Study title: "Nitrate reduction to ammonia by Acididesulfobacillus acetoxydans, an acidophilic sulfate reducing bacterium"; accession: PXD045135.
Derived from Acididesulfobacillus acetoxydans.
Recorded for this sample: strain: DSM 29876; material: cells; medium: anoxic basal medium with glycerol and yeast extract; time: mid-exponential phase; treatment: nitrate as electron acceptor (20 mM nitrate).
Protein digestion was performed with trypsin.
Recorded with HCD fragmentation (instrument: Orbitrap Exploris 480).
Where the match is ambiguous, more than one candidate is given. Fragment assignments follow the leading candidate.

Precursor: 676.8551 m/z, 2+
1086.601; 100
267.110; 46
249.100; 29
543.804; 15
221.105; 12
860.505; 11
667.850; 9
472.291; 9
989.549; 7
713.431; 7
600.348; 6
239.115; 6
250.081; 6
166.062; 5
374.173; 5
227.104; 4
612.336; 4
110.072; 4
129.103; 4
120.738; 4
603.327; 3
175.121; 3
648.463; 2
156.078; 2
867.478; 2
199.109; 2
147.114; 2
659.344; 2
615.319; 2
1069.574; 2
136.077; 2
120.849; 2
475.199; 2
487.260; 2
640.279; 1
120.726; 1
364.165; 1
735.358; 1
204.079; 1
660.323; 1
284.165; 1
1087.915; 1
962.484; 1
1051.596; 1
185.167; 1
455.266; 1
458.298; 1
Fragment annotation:
mz,ion
110.072,imm. H
175.121,y1+
199.109,int PE-CO
227.104,int PE
239.115,a2+
249.100,b2-H2O+
267.110,b2+
364.165,b3+
374.173,int PEF
455.266,y4-NH3+
472.291,y4+
475.199,b4-H2O+
487.260,int PEFI
543.804,y9++
600.348,y5+
603.327,y10-H2O++
612.336,y10++
615.319,int PEFIQ
640.279,b5+
667.850,parent-H2O++
713.431,y6+
735.358,b6-H2O+
860.505,y7+
989.549,y8+
1069.574,y9-NH3+
1086.601,y9+
Interpretation: EHPEFIQPLSR
ID confidence: 0.99
PTMs: none; Calculated monoisotopic mass: 1351.6884 Da; Mass error: +5.3 ppm; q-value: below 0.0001; Precursor neutral mass: 1351.696 Da; Order not shown by the fragments: P8-S10